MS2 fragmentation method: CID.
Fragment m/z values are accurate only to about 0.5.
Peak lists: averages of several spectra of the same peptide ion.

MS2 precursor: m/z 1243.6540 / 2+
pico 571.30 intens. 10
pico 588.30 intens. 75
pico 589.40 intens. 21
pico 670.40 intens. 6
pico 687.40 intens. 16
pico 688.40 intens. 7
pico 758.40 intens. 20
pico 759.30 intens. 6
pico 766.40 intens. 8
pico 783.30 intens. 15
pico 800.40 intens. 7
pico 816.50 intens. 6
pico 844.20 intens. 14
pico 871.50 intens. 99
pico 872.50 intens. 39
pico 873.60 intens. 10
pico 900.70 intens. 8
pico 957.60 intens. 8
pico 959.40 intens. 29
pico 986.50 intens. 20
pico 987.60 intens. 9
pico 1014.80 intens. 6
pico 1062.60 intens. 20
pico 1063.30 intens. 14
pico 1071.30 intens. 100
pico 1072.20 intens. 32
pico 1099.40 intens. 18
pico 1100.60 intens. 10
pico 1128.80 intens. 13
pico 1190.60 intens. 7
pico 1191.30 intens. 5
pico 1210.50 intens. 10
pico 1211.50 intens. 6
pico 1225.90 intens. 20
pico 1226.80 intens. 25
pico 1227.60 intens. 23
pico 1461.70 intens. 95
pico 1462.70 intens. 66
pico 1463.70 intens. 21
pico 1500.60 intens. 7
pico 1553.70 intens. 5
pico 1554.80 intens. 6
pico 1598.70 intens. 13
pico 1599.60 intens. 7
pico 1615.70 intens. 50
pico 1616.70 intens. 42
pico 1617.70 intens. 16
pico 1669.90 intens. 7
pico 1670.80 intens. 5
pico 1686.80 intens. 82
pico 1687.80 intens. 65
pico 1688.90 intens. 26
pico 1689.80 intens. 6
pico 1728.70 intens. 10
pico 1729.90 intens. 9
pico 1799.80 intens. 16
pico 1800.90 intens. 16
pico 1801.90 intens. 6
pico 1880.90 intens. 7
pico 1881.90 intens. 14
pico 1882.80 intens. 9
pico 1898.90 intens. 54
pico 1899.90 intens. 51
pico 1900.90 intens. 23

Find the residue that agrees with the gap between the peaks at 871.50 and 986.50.
The difference is 115.00, which corresponds to aspartate (D), residue mass 115.03.

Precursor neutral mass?
2485.293 Da, the result of (m/z minus 1.00728) times 2.

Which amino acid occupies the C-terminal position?
R = arginine.

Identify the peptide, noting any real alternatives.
{"VMDNLNLPKPHQIDIAVPANMR": 0.99}

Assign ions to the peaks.
571.30 → y5-NH3
588.30 → y5
589.40 → y5 M+1
687.40 → y6 or b6
758.40 → y7
759.30 → y7 M+1
783.30 → b7-NH3
800.40 → b7
844.20 → y15++
871.50 → y8
872.50 → y8 M+1
900.70 → y16++ or b16++
957.60 → y17++
986.50 → y9
987.60 → y9 M+1
1071.30 → y19++
1099.40 → y10
1100.60 → y10 M+1
1128.80 → y20++
1210.50 → y11-NH3
1211.50 → y11-NH3 M+1
1461.70 → y13
1462.70 → y13 M+1
1500.60 → b13
1598.70 → b14-NH3
1599.60 → b14-NH3 M+1
1615.70 → b14
1616.70 → b14 M+1
1669.90 → y15-NH3
1670.80 → y15-NH3 M+1
1686.80 → y15
1687.80 → y15 M+1
1728.70 → b15
1799.80 → b16 or y16
1880.90 → b17-H2O
1881.90 → b17-NH3
1882.80 → b17-NH3 M+1
1898.90 → b17
1899.90 → b17 M+1

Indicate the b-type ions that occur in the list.
b7, b13, b14, b15 and b17.

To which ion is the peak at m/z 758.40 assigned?
The peak at m/z 758.40 is the ion y7, which here means the last 7 residues (AVPANMR), charge 1+.

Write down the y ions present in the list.
y5, y7, y8, y9, y10, y13, y15, y17, y19 and y20.